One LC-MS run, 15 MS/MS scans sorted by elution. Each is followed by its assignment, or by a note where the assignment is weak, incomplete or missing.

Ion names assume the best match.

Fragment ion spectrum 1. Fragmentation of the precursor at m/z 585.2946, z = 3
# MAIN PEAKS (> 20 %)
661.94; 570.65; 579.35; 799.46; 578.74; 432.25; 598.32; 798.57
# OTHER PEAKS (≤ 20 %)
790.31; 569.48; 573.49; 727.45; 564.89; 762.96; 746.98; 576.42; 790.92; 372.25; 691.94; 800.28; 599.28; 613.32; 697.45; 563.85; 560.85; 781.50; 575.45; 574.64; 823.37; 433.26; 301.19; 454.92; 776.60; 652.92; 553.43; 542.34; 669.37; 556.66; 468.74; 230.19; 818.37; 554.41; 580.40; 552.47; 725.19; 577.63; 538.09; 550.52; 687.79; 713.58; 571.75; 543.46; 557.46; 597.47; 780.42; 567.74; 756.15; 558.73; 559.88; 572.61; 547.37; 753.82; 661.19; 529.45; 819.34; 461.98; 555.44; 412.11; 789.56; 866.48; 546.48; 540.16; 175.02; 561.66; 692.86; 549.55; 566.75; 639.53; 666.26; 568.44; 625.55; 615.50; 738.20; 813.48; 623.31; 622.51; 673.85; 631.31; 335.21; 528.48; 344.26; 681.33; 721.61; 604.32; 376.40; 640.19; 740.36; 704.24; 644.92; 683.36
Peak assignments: no assignments
Peptide matches: unknown

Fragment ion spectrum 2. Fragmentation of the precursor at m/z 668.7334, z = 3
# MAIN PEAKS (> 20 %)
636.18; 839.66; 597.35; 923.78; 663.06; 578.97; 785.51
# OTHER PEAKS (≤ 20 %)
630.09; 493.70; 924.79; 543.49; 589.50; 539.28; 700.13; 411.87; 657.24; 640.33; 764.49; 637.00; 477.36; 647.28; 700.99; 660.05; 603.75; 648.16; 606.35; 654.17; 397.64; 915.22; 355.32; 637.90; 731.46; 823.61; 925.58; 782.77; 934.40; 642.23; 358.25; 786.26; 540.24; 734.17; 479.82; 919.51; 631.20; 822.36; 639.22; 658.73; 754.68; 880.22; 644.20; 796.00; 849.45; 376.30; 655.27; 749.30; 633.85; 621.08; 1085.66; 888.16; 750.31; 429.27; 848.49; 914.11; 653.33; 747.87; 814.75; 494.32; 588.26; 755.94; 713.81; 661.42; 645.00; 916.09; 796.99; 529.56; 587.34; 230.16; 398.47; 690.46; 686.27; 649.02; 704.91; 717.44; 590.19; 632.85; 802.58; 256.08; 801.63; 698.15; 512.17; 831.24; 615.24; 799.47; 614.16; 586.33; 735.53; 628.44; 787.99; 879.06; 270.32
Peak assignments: no assignments
Peptide matches: not identified

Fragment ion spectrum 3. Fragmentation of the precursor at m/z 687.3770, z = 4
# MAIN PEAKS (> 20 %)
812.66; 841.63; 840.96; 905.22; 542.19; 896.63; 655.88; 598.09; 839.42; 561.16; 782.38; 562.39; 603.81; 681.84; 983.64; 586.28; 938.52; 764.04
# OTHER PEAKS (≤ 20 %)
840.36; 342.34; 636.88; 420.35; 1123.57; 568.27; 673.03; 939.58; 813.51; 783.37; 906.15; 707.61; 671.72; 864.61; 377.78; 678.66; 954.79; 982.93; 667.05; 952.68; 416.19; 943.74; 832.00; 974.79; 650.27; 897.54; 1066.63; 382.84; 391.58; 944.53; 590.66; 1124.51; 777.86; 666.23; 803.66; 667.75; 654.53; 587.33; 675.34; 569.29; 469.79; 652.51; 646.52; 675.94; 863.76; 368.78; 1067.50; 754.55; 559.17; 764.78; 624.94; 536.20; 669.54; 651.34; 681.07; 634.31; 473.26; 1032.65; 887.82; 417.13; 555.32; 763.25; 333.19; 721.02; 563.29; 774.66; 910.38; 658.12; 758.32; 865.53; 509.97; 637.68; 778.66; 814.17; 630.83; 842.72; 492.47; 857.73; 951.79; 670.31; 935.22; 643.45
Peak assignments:
342.34	b5++
416.19	b2+
542.19	y14+++
561.16	y15+++
568.27	b4-H2O+
569.29	b4-H2O+ isotope
586.28	b4+
587.33	b4+ isotope
603.81	y16+++
636.88	y17+++
655.88	y18+++
707.61	y12++
764.04	y13++
782.38	b6+
783.37	b6+ isotope
812.66	y14++
832.00	y15-H2O++
839.42	b7+
840.36	b7+ isotope
840.96	y15++
905.22	y16++
938.52	b8+
939.58	b8+ isotope
954.79	y17++
982.93	y18++
1032.65	y19++
1066.63	b9+
1067.50	b9+ isotope
1123.57	b10+
1124.51	b10+ isotope
Peptide matches:
1. [TMT6plex]-GEP[Oxidation]GPVGVQGPP[Oxidation]GPAGEEGK[TMT6plex]RGAR (prob. 70%)
2. none of these (prob. 30%)

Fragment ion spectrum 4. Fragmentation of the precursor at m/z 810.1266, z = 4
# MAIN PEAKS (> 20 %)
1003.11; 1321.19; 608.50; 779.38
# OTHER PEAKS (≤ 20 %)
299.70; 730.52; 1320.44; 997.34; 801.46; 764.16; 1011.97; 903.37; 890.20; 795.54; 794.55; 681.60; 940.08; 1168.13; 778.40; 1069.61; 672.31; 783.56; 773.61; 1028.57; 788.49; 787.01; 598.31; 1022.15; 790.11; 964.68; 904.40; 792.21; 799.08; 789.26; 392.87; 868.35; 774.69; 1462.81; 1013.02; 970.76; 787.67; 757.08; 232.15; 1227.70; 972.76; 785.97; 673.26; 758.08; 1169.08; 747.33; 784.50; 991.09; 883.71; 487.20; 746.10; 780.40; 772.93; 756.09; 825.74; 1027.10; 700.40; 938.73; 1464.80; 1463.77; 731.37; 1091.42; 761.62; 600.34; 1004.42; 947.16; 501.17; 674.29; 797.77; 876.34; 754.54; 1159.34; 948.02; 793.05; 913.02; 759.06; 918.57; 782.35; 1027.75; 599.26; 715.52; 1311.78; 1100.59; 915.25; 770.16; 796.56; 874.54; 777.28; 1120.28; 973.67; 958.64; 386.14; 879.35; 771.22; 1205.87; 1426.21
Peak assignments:
232.15	y2+
299.70	b3++
386.14	b1+
598.31	b3+
599.26	b3+ isotope
608.50	b9++
681.60	y10++
730.52	b11++
779.38	b16+++
890.20	y13++
903.37	y8+
904.40	y8+ isotope
1003.11	b22+++ or y15-H2O++
1011.97	y15++
1069.61	y16++
1100.59	b8+
1168.13	b16++
1227.70	y19++
1320.44	y21++
Peptide matches:
1. [TMT6plex]-RPDGEGC[Carbamidomethyl]VDEN[Deamidated]EC[Carbamidomethyl]QTK[TMT6plex]PGIC[Carbamidomethyl]EN[Deamidated]GR (prob. 70%)
2. [TMT6plex]-RPDGEGC[Carbamidomethyl]VDENEC[Carbamidomethyl]Q[Deamidated]TK[TMT6plex]PGIC[Carbamidomethyl]EN[Deamidated]GR (prob. 20%)
Same sequence; the site is what is uncertain.
Source protein: Fibrillin-1 (FBN1, P35555)
Protein's organism: Homo sapiens

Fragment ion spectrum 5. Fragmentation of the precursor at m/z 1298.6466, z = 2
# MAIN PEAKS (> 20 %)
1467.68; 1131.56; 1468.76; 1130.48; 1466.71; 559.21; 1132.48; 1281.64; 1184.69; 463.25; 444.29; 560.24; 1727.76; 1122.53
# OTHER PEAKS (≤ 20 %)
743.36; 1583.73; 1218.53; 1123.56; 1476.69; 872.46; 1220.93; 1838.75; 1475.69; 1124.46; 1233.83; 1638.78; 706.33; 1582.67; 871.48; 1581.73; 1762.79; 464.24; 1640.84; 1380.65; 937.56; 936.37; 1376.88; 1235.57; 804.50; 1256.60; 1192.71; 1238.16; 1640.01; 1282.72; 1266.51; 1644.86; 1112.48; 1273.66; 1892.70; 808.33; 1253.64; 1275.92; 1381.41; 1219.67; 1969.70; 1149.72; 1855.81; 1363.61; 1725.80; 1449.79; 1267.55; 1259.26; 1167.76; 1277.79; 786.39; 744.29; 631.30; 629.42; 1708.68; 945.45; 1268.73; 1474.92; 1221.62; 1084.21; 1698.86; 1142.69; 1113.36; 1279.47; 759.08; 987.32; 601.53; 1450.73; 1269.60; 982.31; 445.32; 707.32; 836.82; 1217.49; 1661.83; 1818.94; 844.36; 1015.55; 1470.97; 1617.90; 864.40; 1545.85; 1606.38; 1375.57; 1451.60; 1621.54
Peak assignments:
444.29	b2+
463.25	y2+
464.24	y2+ isotope
559.21	b3+
706.33	y4+
707.32	y4+ isotope
743.36	b5+
744.29	b5+ isotope
871.48	b6+
936.37	y6+
1015.55	b8+
1112.48	b9-H2O+
1122.53	y8+
1123.56	y8+ isotope
1130.48	b9+
1217.49	b10+
1466.71	y11+
1581.73	y12+
1582.67	y12+ isotope
1638.78	y13+
1708.68	y14-NH3+
1725.80	y14+
Peptide matches:
1. [TMT6plex]-VDN[Deamidated]ALQSGN[Deamidated]SQESVTEQDSK[TMT6plex] (prob. 80%)
2. [TMT6plex]-VDN[Deamidated]ALQSGNSQESVTEQ[Deamidated]DSK[TMT6plex] (prob. 10%)
Same sequence; the site is what is uncertain.

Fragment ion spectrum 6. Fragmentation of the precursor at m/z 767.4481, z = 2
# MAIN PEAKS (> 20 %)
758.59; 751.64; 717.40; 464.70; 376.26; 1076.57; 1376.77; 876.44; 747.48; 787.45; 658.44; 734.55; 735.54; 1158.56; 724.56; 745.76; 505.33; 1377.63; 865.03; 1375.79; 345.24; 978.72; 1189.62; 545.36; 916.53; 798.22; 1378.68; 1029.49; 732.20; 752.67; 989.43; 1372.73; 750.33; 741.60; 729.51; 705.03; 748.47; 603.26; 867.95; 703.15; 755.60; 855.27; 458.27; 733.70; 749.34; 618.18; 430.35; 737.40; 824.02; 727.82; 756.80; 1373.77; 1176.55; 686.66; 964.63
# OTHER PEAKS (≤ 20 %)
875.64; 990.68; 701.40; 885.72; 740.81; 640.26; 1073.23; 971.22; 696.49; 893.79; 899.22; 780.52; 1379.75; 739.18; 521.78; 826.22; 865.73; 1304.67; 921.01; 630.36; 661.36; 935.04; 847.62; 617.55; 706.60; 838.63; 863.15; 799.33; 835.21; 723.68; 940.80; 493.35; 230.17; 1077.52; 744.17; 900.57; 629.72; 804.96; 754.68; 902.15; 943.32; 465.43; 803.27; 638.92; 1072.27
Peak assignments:
345.24	b1+
376.26	y1+
430.35	a2+
458.27	b2+
505.33	y2+
545.36	b3+
658.44	b4+
747.48	y4+
748.47	y4+ isotope
758.59	parent-H2O++
787.45	b5+
876.44	y5+
916.53	b6+
1029.49	b7+
1076.57	y7+
1077.52	y7+ isotope
1158.56	b8+
1189.62	y8+
Peptide matches:
1. [TMT6plex]-DLSLEEIQ[Deamidated]K[TMT6plex] (prob. 99%)

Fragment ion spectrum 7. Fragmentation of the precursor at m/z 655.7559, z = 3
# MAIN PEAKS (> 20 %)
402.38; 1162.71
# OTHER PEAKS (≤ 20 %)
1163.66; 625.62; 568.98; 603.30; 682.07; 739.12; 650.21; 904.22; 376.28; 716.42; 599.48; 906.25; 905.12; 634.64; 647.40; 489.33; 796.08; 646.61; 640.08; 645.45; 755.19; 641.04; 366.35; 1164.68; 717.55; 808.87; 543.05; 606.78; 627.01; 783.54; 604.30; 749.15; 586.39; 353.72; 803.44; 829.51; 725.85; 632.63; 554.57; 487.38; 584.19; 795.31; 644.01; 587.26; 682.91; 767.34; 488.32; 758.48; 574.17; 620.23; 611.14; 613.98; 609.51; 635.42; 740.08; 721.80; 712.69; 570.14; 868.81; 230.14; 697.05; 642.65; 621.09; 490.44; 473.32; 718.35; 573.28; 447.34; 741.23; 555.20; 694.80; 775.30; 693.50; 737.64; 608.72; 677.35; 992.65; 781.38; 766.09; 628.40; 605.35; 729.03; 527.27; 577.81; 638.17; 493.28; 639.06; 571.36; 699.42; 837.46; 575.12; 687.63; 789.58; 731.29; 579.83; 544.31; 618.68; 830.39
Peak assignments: no assignments
Peptide matches: unidentified

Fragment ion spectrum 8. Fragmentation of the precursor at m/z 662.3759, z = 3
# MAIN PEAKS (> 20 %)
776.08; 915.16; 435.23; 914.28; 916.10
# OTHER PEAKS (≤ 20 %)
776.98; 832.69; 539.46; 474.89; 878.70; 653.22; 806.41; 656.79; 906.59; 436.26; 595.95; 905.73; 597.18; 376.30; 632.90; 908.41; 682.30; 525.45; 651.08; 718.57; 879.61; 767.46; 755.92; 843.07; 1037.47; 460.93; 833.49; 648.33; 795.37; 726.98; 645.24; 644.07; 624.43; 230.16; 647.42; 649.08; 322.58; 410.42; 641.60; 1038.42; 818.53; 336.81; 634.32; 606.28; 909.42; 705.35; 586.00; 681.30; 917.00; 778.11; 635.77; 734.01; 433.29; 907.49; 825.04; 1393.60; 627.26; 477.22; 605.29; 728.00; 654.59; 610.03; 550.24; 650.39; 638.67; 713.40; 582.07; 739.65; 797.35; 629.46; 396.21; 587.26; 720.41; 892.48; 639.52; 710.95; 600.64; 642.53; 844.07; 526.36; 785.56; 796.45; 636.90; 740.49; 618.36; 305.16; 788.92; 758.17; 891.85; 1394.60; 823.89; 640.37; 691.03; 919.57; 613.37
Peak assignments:
435.23	y3+
436.26	y3+ isotope
474.89	b4++
539.46	b5++
595.95	b6++
644.07	b7-H2O++
653.22	b7++
656.79	parent-H2O+++
718.57	b8++
776.08	b9++
795.37	y6+
796.45	y6+ isotope
832.69	b10++
843.07	y11++
908.41	y7+
909.42	y7+ isotope
1037.47	y8+
1038.42	y8+ isotope
Peptide matches:
1. [TMT6plex]-AK[TMT6plex]FE[Methyl]ELNMDLFR (prob. 80%)
2. none of these (prob. 20%)

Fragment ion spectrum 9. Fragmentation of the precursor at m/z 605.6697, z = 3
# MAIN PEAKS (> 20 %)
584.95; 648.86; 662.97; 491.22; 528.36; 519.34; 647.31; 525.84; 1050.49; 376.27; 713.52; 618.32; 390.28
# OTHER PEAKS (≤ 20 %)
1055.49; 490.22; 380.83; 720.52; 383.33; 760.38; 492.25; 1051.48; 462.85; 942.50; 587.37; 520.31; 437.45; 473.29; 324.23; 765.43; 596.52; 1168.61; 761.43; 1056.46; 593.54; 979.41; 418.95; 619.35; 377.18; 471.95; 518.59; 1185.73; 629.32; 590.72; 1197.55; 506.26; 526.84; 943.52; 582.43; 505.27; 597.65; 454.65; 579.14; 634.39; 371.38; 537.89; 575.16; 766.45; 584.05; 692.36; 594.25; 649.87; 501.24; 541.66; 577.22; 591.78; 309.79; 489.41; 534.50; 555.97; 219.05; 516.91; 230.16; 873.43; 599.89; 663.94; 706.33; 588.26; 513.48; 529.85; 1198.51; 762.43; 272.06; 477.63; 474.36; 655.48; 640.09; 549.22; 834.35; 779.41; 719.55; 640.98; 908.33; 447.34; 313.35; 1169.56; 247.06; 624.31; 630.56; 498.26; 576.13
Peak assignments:
376.27	y1+
377.18	y1+ isotope
383.33	y4++ or b2-NH3+
490.22	b7++
519.34	y2+
520.31	y2+ isotope
525.84	b8++
584.95	y8++
618.32	y3+
619.35	y3+ isotope
648.86	b10++
720.52	b11++
765.43	y4+
766.45	y4+ isotope
979.41	b7+
1050.49	b8+
1051.48	b8+ isotope
1197.55	b9+
1198.51	b9+ isotope
Peptide matches:
1. [TMT6plex]-AVMDDFAAFVE[Methyl]K[TMT6plex] (prob. 90%)
Source protein: Albumin (ALB, P02768)
Protein's organism: Homo sapiens

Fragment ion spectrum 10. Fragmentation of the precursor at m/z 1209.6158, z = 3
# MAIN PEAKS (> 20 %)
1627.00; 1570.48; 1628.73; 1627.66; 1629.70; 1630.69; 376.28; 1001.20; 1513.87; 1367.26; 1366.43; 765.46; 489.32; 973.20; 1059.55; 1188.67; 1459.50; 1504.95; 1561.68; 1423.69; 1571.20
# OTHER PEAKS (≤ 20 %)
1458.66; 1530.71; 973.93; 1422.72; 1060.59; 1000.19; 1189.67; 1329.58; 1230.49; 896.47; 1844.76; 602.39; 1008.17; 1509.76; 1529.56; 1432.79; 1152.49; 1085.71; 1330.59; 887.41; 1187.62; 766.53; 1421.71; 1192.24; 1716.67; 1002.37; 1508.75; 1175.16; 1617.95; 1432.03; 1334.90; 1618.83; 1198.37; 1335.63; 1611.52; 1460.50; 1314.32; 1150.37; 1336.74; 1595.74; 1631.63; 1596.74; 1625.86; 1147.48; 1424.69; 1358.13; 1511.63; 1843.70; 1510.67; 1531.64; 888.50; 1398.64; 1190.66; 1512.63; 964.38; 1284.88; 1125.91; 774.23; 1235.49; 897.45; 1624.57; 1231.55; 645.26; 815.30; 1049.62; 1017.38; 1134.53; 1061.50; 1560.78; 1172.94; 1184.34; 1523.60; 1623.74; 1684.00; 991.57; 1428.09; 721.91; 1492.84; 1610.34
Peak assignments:
376.28	y1+
489.32	y2+
602.39	y3+
645.26	b4+
765.46	y4+
766.53	y4+ isotope
774.23	b5+
887.41	b6+
888.50	b6+ isotope
896.47	y5+
897.45	y5+ isotope
973.20	b16++
1000.19	y15++
1049.62	y16++
1059.55	y6+
1060.59	y6+ isotope
1147.48	b20++
1187.62	y7+
1230.49	b9+
1231.55	b9+ isotope
1329.58	b10+
1330.59	b10+ isotope
1366.43	b23++
1421.71	y9+
1422.72	b24-H2O++
1458.66	b11+
1508.75	y10+
1511.63	b12-H2O+
1529.56	b12+
1560.78	b26-H2O++
1595.74	y11+
1596.74	y11+ isotope
1628.73	b13+
1629.70	b13+ isotope
Peptide matches:
1. [TMT6plex]-NSVDELN[Deamidated]NNVEAVSQTSSSSFQYMYLLK[TMT6plex] (prob. 50%)
2. [TMT6plex]-NSVDELNNN[Deamidated]VEAVSQTSSSSFQYMYLLK[TMT6plex] (prob. 25%)
3. [TMT6plex]-NSVDELNN[Deamidated]NVEAVSQTSSSSFQYMYLLK[TMT6plex] (prob. 20%)
Same sequence; the site is what is uncertain.
Source protein: Fibrinogen beta chain (FGB, P02675)
Protein's organism: Homo sapiens

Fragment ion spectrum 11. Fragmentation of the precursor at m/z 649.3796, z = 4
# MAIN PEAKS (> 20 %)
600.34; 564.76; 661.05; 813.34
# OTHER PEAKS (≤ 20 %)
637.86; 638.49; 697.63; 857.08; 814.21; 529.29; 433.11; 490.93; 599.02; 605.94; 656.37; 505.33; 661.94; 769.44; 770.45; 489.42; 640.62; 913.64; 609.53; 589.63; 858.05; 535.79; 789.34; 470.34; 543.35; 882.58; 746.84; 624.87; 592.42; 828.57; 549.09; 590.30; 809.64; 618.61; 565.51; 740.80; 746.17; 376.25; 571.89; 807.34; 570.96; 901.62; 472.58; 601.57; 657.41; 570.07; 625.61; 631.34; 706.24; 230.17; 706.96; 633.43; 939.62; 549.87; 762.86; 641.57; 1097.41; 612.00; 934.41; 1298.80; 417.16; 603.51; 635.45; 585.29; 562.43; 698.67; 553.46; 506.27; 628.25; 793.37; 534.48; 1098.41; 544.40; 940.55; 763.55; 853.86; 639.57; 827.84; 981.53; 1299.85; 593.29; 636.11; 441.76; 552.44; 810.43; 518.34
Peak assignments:
376.25	y1+
489.42	y4++
505.33	y2+
506.27	y2+ isotope
535.79	b8++
543.35	b3+
544.40	b3+ isotope
564.76	y5++
592.42	b9++
600.34	y6++
638.49	b4-H2O+
639.57	b4-H2O+ isotope
656.37	b4+
657.41	b4+ isotope
769.44	b5+
809.64	b13++
828.57	y10++
857.08	y11++
882.58	b6+
913.64	y12++
Peptide matches:
1. [TMT6plex]-ELAILLGMLDPAEK[TMT6plex]DEK[TMT6plex], carrying a sodium ion in place of a proton (+21.982 Da) at an undetermined site (prob. 90%)
Source protein: Peroxiredoxin-6 (PRDX6, P30041)
Protein's organism: Homo sapiens

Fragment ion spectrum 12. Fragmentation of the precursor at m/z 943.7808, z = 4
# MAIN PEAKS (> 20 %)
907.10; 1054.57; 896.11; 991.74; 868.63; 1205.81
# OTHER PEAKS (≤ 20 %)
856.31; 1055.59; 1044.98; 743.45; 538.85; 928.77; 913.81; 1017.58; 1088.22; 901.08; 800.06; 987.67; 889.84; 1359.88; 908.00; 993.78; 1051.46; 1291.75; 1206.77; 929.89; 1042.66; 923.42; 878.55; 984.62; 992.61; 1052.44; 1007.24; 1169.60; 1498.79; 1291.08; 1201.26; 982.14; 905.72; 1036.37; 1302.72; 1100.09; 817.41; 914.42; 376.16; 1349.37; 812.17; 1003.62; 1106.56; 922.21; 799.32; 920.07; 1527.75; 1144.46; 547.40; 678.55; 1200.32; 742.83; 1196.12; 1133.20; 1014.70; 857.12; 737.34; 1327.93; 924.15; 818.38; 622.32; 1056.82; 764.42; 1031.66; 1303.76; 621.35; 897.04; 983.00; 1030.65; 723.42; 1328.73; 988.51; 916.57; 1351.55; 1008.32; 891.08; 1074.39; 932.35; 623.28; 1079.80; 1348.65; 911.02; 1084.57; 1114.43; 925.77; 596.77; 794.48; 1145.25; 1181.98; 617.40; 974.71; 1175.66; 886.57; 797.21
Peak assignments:
376.16	y1+
622.32	y3+
723.42	y4+
856.31	b11++
896.11	y14++
923.42	b6-H2O+
987.67	y23+++
991.74	b14++
1031.66	y17++
1054.57	y7+
1055.59	y7+ isotope
1088.22	y18++
1169.60	y8+
1359.88	b21++
Peptide matches:
1. [TMT6plex]-NIILEEGK[TMT6plex]EILVGDVGQTVDDPYATFVK[TMT6plex] + a sodium ion in place of a proton (+21.982 Da) (site open) (prob. 90%)
Source protein: Cofilin-1 (CFL1, P23528)
Protein's organism: Homo sapiens

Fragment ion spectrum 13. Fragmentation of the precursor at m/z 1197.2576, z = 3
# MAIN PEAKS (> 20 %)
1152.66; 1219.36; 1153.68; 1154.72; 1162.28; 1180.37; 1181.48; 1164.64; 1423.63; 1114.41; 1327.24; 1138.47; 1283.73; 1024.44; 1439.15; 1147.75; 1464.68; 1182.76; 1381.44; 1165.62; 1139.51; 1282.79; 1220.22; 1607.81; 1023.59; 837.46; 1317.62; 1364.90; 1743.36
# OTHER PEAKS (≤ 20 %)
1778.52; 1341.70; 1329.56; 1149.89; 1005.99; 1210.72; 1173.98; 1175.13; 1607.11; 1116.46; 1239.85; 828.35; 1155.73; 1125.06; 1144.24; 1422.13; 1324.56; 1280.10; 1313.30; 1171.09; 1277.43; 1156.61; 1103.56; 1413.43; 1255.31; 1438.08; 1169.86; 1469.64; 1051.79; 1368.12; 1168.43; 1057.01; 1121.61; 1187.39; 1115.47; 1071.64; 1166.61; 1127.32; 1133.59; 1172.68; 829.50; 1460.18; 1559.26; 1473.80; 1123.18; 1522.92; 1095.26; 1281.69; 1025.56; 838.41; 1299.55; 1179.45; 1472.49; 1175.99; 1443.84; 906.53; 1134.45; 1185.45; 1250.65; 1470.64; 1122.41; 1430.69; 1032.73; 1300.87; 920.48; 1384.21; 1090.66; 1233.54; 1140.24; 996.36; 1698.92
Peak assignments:
1024.44	y7+
1057.01	y16++
1219.36	y19++
1250.65	b9+
1327.24	b21++
1381.44	y22++
1469.64	y11+
1470.64	y11+ isotope
Peptide matches:
1. [TMT6plex]-ELLEN[Deamidated]PVQPINDMSYFGC[Carbamidomethyl]LDSVMEN[Deamidated]SK[TMT6plex] (prob. 20%)
2. [TMT6plex]-ELLENPVQPIN[Deamidated]DMSYFGC[Carbamidomethyl]LDSVMENSK[TMT6plex] with an M+1 precursor (prob. 10%)
3. none of these (prob. 70%)

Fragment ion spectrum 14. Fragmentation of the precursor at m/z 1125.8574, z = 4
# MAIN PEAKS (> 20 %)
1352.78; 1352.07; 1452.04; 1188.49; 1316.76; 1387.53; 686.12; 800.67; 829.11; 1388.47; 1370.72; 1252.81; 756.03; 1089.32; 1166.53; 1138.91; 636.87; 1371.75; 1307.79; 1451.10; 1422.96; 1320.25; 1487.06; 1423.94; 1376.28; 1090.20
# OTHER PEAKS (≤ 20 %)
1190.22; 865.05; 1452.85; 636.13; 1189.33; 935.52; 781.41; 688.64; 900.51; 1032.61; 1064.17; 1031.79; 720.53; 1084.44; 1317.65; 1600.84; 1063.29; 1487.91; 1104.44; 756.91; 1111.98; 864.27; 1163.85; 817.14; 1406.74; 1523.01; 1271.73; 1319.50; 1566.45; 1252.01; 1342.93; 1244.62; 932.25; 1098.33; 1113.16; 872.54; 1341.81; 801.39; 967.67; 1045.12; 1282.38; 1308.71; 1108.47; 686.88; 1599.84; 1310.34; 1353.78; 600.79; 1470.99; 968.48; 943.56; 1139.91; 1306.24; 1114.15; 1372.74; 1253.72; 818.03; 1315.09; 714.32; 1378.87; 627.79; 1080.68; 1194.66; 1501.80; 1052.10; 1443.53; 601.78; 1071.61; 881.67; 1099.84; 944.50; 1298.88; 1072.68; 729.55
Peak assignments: no assignments
Peptide matches: no confident match

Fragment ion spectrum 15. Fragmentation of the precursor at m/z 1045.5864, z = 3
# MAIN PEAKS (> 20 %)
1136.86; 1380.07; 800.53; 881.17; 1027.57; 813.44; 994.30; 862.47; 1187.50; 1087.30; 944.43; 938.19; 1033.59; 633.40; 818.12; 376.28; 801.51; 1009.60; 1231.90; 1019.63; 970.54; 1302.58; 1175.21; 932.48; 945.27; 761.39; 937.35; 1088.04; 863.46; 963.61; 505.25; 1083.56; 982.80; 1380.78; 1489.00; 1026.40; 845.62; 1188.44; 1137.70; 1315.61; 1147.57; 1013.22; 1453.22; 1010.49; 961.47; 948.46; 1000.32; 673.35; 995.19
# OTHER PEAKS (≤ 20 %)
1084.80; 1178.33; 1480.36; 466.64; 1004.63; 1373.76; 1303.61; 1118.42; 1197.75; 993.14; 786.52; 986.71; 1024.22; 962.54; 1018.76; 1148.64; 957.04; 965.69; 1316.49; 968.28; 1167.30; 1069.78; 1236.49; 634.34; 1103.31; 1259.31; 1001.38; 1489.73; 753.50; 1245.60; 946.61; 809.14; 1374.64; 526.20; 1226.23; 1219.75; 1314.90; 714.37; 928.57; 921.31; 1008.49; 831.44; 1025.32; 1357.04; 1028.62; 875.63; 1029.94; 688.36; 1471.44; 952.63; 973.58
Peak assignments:
376.28	y1+
505.25	y2+
633.40	y3+
634.34	y3+ isotope
800.53	b6+
801.51	b6+ isotope
845.62	b14++
881.17	b15++
994.30	b17++
1033.59	y7+
1087.30	b19++
1136.86	b20++
1187.50	b21++
1197.75	b10+
1380.07	b24++
Peptide matches:
1. [TMT6plex]-SLSGLLPAQTSLEYALLDAVTQ[Deamidated]QEK[TMT6plex] (prob. 20%)
2. [TMT6plex]-SLSGLLPAQ[Deamidated]TSLEYALLDAVTQQEK[TMT6plex] (prob. 15%)
3. [TMT6plex]-SLSGLLPAQTSLEYALLDAVTQQ[Deamidated]EK[TMT6plex] (prob. 10%)
4. none of these (prob. 55%)
Same sequence; the site is what is uncertain.

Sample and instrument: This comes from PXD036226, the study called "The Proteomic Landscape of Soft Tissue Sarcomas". Source species: Homo sapiens. Sample details: material: formalin-fixed paraffin-embedded tumour tissue; clinical group: soft tissue sarcoma; mixed: 10 sarcoma patient samples plus pooled reference; fraction: high-pH fraction 05. Protein cleavage by trypsin. The peptide ions were fragmented by CID; the mass spectrometer was Orbitrap Fusion Lumos. Fragments were measured at unit resolution, so match them within 0.5 m/z.